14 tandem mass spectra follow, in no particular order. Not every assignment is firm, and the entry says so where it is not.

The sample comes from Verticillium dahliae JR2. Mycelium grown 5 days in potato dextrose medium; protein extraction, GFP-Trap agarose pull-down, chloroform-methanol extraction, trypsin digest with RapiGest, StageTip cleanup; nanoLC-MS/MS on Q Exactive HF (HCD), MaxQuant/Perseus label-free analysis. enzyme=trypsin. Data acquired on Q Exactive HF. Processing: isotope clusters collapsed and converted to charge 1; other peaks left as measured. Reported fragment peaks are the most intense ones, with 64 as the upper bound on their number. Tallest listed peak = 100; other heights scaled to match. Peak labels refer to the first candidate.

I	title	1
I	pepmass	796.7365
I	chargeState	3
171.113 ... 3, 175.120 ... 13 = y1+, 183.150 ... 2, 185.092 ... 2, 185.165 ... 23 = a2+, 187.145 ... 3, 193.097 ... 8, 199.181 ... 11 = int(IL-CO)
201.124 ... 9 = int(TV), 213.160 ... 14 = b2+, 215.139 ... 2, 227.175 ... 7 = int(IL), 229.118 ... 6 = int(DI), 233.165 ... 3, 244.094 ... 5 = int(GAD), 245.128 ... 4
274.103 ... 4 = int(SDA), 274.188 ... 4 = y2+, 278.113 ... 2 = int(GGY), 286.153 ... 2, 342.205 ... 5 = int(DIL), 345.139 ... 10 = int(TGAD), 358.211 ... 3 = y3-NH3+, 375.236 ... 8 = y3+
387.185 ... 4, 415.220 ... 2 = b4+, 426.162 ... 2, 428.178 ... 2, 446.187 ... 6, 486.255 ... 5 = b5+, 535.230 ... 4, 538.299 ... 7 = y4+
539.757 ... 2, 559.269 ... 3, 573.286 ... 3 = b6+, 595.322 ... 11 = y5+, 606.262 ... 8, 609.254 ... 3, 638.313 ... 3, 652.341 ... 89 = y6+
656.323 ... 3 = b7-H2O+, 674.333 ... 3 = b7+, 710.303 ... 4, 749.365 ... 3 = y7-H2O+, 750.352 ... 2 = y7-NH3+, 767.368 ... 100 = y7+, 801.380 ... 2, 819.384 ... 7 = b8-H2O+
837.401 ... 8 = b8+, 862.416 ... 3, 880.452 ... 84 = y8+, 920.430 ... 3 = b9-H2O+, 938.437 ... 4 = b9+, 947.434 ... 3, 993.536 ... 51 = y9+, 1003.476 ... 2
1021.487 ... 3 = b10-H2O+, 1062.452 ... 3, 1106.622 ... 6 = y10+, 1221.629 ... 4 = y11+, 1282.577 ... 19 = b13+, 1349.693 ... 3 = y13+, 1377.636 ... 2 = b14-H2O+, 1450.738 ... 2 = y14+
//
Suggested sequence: LVSDASTYTTGADILIDGGYTVR [99%]
PTMs: none; Elemental formula: C104H166N26O38; Mass error: +0.9 ppm; Backbone bonds with an ion: 19 of 22; Precursor neutral mass: 2387.188 Da; Order not fixed by the main ion series: L1-V2, S3-D4, G11-A12

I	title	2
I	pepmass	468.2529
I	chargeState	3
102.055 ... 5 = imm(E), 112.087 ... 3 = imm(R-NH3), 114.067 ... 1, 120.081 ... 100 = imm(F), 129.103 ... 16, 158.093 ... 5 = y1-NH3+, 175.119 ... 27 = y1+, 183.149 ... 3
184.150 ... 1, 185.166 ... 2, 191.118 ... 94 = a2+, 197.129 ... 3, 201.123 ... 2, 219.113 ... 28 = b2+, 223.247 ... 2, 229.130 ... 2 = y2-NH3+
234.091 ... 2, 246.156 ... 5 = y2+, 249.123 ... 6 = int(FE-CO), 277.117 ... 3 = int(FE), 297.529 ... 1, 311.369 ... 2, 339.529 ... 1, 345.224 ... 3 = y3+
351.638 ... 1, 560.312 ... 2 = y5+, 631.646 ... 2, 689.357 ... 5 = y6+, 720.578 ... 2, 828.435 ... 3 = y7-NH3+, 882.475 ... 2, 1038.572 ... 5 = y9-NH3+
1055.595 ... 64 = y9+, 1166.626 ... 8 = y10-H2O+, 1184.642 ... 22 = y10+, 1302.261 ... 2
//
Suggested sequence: AFEPIRESQVAR [99%]
PTMs: none; Elemental formula: C61H99N19O19; Mass error: +0.3 ppm; Backbone bonds with an ion: 7 of 11; Precursor neutral mass: 1401.737 Da; Order not fixed by the main ion series: A1-F2, P4-R6, S8-Q9

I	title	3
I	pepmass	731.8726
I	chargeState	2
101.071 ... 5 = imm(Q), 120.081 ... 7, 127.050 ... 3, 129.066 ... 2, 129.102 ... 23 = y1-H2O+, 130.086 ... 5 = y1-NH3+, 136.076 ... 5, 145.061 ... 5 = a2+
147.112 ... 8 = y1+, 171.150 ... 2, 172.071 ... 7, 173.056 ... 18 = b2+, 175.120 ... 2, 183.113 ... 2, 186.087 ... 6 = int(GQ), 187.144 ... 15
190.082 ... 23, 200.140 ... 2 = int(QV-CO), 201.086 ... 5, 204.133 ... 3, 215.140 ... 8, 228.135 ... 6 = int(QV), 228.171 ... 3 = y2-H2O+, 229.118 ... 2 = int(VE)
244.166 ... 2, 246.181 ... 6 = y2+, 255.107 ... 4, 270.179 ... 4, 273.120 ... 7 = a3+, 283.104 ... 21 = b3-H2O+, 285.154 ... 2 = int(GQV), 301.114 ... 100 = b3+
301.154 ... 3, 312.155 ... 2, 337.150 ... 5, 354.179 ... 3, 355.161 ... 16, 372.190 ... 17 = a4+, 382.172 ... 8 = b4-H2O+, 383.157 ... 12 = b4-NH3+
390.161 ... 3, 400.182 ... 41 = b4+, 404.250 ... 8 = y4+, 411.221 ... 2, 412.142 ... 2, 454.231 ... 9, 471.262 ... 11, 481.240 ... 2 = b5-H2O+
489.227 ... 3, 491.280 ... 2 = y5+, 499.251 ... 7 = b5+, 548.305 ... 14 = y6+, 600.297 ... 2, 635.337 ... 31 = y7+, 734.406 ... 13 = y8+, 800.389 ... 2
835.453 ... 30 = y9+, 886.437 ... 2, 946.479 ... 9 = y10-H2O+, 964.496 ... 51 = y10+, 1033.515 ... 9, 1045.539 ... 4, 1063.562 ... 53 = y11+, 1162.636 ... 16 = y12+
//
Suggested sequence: N(deam)GQVVETVSGSSAVK [98%]
PTMs: deamidation on N1; Elemental formula: C60H103N17O25; Mass error: -0.3 ppm; Backbone bonds with an ion: 12 of 14; Precursor neutral mass: 1461.731 Da; Order not fixed by the main ion series: N1-G2, S12-A13

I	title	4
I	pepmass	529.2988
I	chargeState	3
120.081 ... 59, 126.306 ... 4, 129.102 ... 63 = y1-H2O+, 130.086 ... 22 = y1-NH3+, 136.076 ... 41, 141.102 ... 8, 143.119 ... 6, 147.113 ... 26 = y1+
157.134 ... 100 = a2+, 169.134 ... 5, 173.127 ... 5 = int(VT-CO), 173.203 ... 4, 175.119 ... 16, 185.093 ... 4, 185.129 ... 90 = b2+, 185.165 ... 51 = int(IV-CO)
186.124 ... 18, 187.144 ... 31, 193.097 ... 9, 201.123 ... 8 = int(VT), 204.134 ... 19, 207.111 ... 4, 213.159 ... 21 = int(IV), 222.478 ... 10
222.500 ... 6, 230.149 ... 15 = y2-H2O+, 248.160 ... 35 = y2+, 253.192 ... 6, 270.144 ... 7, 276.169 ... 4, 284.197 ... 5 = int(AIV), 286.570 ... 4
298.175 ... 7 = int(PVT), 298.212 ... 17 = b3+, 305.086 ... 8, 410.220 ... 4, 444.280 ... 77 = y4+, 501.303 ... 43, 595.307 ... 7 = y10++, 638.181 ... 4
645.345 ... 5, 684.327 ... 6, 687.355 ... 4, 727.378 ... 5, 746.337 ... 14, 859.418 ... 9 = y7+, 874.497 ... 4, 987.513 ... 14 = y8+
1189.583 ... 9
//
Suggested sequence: LAIVTTKD(cam)QDPVTK [45%] / LAIVTTKDQD(cam)PVTK [20%] / LAIVTTK(cam)DQDPVTK [10%] / something unlisted [25%]
Precursor neutral mass: 1584.875 Da

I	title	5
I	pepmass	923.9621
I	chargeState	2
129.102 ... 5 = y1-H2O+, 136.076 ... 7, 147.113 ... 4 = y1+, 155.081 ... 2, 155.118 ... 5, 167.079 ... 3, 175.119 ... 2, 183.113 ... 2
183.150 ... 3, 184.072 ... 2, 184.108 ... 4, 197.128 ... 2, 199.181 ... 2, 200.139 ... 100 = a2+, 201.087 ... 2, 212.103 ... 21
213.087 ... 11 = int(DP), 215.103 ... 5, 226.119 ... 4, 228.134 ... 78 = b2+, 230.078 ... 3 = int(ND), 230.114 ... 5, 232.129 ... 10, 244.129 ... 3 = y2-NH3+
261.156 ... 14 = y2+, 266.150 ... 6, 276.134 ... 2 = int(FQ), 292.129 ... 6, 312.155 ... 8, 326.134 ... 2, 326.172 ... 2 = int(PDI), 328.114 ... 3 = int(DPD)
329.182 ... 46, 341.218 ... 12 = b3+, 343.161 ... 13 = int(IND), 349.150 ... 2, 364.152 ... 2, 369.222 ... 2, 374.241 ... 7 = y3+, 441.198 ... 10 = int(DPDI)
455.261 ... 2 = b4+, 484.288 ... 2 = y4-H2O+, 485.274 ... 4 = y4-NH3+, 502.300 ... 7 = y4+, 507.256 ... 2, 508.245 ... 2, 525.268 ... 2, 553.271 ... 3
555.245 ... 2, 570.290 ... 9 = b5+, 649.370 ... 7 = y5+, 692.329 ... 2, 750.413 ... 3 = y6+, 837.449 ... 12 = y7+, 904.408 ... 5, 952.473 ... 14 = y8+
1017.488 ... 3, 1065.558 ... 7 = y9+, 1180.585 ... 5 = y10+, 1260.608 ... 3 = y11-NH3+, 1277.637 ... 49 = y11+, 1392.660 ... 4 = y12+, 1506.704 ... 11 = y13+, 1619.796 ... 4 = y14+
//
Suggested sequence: (cam)-GLINDPDIDSTFQINK [70%] / something unlisted [30%]
Precursor neutral mass: 1845.910 Da

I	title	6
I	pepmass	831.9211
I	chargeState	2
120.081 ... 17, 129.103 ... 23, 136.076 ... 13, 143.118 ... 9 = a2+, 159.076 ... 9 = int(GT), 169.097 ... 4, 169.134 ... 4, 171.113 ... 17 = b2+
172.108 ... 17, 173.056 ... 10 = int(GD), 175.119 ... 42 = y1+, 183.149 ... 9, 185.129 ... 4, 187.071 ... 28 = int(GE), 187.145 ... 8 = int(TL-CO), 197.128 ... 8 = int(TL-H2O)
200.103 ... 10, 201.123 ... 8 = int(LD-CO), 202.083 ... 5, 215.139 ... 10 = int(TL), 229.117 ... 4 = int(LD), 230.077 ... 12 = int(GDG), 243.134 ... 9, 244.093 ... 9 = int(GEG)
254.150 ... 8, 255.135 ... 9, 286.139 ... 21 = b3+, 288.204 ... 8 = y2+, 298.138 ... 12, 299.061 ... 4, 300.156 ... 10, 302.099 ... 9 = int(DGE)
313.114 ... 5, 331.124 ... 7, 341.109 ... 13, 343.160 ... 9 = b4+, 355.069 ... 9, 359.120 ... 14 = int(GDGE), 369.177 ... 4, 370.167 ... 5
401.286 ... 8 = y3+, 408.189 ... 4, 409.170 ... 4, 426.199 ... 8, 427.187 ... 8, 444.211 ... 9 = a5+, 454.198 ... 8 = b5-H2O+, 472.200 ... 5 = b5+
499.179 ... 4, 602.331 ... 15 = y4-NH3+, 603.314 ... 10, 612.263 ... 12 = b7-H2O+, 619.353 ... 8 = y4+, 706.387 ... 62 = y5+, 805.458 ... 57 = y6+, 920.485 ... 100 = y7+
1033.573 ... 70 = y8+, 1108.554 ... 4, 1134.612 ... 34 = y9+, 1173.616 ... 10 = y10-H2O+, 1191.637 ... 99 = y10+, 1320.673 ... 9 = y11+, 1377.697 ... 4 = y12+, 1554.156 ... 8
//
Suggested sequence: LGDGEGTLDVSW(diox)LLR [90%]
PTMs: dioxidation on W12; Elemental formula: C72H115N19O26; Mass error: +1.0 ppm; Backbone bonds with an ion: 13 of 14; Precursor neutral mass: 1661.828 Da; Order not fixed by the main ion series: L1-G2

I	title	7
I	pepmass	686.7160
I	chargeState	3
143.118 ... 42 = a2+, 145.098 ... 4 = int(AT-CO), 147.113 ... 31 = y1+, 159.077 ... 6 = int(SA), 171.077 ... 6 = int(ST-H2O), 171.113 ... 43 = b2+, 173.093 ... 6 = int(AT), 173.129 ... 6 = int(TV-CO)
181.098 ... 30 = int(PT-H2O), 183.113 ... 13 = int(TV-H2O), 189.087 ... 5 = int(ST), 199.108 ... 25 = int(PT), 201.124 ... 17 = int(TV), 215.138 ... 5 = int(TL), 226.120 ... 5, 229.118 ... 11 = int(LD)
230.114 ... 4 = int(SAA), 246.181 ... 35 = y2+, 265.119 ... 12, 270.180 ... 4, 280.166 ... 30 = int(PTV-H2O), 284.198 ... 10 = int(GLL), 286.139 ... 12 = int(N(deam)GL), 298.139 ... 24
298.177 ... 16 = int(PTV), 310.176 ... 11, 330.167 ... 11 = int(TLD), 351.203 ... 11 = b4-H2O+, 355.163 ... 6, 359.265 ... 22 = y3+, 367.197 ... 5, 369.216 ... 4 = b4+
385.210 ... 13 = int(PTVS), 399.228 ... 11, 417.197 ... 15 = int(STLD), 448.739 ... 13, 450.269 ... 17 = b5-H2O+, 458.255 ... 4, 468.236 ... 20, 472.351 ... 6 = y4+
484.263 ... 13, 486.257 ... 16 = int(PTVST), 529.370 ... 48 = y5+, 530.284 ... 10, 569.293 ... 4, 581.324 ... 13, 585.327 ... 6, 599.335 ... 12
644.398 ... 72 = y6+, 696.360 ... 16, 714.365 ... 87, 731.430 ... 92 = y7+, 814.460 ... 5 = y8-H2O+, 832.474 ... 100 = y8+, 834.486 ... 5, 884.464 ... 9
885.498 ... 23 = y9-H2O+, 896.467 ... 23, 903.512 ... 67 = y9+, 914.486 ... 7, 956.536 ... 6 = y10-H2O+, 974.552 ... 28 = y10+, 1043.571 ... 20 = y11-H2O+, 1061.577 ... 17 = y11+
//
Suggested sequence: VAPTVSTLDLSAATSN(deam)GLLVK [99%]
PTMs: deamidation on N16; Elemental formula: C90H156N22O32; Mass error: +0.3 ppm; Backbone bonds with an ion: 13 of 20; Precursor neutral mass: 2057.126 Da; Order not fixed by the main ion series: V1-A2, P3-T4, V5-L10

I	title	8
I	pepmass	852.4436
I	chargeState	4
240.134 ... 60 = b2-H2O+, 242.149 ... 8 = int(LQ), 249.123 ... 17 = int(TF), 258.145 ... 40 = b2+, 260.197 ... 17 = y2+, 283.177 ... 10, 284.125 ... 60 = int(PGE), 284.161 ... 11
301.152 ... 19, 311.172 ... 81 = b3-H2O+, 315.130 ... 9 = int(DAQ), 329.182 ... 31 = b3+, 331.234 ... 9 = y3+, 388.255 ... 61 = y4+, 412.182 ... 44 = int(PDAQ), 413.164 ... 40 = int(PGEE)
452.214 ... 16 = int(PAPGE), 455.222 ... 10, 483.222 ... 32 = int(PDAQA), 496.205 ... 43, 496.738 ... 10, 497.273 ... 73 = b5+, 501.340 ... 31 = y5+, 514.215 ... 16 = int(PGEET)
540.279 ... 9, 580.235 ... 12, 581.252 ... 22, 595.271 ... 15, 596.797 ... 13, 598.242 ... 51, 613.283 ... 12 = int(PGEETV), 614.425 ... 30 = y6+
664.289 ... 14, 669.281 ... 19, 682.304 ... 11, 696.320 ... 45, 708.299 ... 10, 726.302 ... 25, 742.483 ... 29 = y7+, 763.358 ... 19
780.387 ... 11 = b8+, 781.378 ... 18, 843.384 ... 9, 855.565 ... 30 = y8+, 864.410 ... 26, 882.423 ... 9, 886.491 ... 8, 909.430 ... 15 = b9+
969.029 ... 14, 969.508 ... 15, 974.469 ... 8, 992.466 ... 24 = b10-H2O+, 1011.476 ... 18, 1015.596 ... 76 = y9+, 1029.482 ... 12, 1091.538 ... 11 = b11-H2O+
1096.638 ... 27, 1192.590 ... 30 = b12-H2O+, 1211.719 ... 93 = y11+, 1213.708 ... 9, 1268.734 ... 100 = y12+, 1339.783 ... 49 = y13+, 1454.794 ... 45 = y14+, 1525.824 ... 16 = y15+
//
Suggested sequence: (cam)-LSAPAPGEETVTFIPDAQADAGPVC(cam)LQLLGALK [70%] / something unlisted [30%]
Precursor neutral mass: 3405.745 Da

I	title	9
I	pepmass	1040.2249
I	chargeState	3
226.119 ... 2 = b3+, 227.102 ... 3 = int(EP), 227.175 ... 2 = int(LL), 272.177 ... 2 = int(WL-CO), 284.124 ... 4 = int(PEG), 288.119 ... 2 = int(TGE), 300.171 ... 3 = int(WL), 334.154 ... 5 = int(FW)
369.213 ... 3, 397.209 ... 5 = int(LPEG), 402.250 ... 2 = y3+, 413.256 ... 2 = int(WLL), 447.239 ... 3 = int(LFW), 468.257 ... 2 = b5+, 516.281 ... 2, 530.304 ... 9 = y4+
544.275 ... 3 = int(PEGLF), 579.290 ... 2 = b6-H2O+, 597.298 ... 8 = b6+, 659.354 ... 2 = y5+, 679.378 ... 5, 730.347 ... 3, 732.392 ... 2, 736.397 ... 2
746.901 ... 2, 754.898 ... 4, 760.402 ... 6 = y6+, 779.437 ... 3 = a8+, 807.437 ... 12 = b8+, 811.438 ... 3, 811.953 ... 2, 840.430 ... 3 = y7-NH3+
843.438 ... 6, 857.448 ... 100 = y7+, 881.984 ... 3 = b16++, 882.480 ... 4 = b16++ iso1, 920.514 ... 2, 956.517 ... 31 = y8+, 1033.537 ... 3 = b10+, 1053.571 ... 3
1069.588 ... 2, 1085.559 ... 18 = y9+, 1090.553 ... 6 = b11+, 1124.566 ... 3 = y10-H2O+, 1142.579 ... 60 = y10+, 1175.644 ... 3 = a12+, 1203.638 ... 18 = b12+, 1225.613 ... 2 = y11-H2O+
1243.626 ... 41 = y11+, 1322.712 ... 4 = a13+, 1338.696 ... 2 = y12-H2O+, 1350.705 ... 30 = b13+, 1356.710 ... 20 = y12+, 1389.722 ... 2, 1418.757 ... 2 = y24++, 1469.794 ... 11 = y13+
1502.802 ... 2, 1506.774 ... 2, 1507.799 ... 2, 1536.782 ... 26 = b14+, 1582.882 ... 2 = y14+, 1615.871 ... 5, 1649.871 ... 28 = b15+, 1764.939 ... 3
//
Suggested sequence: APGGK(cam)EPLPEGLFWLLLTGEVPTEQQVR [35%] / (cam)-APGGKEPLPEGLFWLLLTGEVPTEQQVR [30%] / something unlisted [35%]
Precursor neutral mass: 3117.653 Da

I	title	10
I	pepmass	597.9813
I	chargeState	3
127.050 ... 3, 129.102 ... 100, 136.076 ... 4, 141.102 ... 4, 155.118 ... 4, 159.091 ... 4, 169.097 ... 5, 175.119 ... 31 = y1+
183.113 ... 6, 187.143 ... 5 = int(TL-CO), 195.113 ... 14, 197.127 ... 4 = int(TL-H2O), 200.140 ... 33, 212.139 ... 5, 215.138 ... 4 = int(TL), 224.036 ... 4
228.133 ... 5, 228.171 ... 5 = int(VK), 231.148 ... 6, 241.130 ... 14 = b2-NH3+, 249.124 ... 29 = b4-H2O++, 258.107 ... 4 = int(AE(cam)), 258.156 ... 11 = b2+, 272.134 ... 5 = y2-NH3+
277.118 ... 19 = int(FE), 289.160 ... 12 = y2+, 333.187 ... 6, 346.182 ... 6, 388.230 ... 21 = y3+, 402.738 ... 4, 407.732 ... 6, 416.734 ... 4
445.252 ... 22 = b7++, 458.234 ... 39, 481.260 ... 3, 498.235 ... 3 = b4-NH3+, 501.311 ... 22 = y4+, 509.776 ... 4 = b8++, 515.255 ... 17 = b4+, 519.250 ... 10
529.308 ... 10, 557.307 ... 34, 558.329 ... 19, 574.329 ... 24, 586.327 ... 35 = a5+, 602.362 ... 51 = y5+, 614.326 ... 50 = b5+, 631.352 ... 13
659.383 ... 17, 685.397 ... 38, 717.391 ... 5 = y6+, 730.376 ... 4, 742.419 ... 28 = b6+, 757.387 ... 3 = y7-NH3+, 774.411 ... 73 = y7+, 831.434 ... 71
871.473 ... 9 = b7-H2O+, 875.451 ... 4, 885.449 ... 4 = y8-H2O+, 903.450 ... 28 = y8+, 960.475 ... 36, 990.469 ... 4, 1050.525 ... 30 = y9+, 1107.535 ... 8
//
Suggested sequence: TRAE(cam)VKFEGDTLVNR [40%] / TRAEVK(cam)FEGDTLVNR [25%] / something unlisted [35%]
Precursor neutral mass: 1790.922 Da

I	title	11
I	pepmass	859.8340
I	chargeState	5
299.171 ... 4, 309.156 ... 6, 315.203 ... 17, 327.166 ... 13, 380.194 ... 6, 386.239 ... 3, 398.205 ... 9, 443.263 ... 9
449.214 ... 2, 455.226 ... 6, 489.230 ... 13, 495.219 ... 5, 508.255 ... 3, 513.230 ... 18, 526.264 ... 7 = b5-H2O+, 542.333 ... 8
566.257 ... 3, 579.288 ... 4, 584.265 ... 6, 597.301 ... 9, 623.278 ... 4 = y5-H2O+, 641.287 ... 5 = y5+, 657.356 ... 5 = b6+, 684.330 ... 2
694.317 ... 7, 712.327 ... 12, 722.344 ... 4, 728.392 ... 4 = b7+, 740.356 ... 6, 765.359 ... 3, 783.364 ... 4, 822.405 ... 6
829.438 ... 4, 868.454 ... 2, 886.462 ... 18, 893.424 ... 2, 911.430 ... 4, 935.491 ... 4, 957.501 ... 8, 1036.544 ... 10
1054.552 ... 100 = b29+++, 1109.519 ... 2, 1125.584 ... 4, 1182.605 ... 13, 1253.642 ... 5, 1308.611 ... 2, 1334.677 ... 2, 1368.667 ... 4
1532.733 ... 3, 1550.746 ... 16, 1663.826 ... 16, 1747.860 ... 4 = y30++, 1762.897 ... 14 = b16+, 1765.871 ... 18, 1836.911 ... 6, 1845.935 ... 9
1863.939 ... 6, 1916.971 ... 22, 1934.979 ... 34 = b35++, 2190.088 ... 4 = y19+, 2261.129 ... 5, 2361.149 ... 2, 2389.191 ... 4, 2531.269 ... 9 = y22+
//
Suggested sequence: ALFPDLAARSEADLYEHFGLLGPRSILAHC(cam)TVMTDYDK via the M+2 peak [60%] / something unlisted [40%]
Precursor neutral mass: 4294.134 Da (M+2 peak)

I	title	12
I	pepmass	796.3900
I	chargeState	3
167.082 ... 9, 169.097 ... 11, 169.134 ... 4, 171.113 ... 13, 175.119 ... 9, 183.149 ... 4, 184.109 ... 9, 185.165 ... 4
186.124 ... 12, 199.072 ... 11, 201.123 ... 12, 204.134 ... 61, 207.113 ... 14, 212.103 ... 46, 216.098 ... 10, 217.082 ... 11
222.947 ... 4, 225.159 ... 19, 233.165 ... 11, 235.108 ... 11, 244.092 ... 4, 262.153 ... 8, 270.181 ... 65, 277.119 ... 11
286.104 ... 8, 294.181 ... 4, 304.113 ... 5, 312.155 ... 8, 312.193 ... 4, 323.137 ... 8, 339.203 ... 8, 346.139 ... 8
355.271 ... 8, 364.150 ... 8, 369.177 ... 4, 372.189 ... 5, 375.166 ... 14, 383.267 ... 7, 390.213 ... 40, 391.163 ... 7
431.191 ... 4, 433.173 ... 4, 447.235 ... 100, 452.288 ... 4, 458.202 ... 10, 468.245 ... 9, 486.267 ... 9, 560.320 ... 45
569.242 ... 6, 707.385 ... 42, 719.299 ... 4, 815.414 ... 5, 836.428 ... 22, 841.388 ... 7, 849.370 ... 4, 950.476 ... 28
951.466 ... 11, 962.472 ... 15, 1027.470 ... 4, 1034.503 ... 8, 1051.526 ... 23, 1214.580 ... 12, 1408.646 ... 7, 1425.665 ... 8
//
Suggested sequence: no confident match
Precursor neutral mass: 2386.148 Da

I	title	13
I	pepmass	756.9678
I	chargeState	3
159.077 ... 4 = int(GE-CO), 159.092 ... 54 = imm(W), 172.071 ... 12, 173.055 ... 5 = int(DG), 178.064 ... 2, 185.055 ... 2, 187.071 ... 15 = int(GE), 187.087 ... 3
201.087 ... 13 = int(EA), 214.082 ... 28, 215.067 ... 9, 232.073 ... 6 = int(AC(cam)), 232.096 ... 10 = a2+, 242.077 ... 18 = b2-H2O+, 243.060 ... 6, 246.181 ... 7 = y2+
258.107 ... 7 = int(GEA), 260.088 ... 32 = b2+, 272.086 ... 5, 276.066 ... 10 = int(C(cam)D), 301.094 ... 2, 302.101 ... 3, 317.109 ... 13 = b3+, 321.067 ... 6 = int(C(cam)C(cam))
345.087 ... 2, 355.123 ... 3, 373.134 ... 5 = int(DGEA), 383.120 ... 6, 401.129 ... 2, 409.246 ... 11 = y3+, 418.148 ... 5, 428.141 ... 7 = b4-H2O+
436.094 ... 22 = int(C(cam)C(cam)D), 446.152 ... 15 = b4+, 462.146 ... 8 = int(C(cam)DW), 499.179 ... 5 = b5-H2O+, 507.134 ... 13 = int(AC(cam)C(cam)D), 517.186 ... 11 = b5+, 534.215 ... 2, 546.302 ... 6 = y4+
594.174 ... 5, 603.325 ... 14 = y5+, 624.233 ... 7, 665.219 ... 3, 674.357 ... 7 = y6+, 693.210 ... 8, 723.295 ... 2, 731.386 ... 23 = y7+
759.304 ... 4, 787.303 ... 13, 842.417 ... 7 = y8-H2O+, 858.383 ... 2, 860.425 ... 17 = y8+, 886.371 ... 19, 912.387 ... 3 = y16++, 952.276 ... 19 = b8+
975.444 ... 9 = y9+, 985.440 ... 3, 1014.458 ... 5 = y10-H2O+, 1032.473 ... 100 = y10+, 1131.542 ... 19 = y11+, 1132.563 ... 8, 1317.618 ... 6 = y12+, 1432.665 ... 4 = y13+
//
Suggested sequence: (cam)-SDGEAC(cam)C(cam)DWVGDEGAGHYVK [70%] / something unlisted [30%]
Precursor neutral mass: 2267.882 Da

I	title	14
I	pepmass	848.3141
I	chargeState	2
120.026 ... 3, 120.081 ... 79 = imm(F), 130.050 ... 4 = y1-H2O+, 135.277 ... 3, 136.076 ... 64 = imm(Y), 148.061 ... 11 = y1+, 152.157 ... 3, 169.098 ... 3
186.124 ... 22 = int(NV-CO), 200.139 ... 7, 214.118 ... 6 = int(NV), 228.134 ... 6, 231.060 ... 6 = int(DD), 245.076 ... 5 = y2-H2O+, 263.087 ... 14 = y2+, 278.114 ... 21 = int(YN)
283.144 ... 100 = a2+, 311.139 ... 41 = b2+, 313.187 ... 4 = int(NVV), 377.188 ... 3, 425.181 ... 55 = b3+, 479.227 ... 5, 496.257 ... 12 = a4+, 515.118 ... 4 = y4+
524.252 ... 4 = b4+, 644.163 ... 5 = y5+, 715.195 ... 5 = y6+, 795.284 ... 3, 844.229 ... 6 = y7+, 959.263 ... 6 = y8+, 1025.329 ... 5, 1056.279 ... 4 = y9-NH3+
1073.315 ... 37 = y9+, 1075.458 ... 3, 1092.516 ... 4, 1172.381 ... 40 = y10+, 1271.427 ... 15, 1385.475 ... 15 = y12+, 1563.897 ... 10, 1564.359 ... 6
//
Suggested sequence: FYNVVNDEAEDDDE with a sodium ion in place of a proton (+21.982 Da) (unlocalised) [90%]
Precursor neutral mass: 1694.614 Da